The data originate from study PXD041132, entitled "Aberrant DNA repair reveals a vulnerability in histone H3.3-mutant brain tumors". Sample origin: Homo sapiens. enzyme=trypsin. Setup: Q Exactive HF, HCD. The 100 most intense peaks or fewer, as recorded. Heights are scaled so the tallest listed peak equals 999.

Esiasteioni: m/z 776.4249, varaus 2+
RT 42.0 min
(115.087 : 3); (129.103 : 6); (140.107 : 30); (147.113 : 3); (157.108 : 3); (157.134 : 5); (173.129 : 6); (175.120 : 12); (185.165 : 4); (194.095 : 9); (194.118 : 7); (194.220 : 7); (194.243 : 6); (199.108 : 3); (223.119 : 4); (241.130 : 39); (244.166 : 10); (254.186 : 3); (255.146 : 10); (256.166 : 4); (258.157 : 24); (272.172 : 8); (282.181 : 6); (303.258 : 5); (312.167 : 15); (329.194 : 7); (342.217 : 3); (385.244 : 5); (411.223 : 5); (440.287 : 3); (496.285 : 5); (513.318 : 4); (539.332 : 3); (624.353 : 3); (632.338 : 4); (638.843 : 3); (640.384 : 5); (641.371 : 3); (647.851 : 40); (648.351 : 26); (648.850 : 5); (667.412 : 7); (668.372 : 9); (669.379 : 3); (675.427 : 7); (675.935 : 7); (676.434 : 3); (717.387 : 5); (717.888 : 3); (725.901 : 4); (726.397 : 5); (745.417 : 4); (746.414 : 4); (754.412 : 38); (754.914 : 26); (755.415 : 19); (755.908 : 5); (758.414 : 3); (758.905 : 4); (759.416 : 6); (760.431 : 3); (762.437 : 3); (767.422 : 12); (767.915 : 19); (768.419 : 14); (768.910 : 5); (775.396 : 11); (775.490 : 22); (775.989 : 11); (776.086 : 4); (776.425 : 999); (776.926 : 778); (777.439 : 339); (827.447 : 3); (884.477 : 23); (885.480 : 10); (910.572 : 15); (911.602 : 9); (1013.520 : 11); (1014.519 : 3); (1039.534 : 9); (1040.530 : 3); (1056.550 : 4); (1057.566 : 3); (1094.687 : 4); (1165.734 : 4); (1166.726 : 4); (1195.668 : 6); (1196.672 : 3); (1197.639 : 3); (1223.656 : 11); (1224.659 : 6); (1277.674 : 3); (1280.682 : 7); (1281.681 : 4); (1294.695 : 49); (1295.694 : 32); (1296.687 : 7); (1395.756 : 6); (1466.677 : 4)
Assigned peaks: y1 +R 175.120, y2 +P 272.172, y3 +G 329.194, y4 +K(prop) 513.318, y5 +Q 641.371, y6 +W 827.447, y7 +G 884.477, y8 +E 1013.520, y9 +K(prop) 1197.639, y10 +P 1294.695, y10++ 647.851, y11++ +R 725.901, b2 +TR 258.157, b4 +PK(prop) 539.332, b5 +E 668.372, b8 +GWQ 1039.534, b9 +K(prop) 1223.656, b10 +G 1280.682, y1-H2O 157.108, y2-NH3 255.146, y3-NH3 312.167, y4-NH3 496.285, y5-NH3 624.353, y10-NH3 1277.674, y10-H2O++ 638.843, y11-NH3++ 717.387, b2-NH3 241.130, a5 640.384, a9 1195.668, parent-H2O++ 767.422, parent-NH3++ 767.915, parent++ 776.425, PK(prop)-CO internal 254.186, PK(prop) internal 282.181, PK(prop)E internal 411.223, y10++ isotope 648.351, y10++ 2nd isotope 648.850, b5 isotope 669.379, y11-NH3++ isotope 717.888, y11++ isotope 726.397, parent-NH3++ isotope 768.419, parent++ isotope 776.926, y7 isotope 885.480, y8 isotope 1014.519, b8 isotope 1040.530, a9 isotope 1196.672, b9 isotope 1224.659, b10 isotope 1281.681, y10 isotope 1295.694, y10 2nd isotope 1296.687
What it could be:
1. TRPK(prop)EGWQK(prop)GPR - 90%
Modified residues: propionylation on K4 and propionylation on K9
Molecular formula: C69H110N22O19
Explained intensity: 76%
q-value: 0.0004
Protein match: DAZ-associated protein 1 (DAZAP1, Q96EP5)
Taxon: Homo sapiens
Precursor neutral mass: 1550.835 Da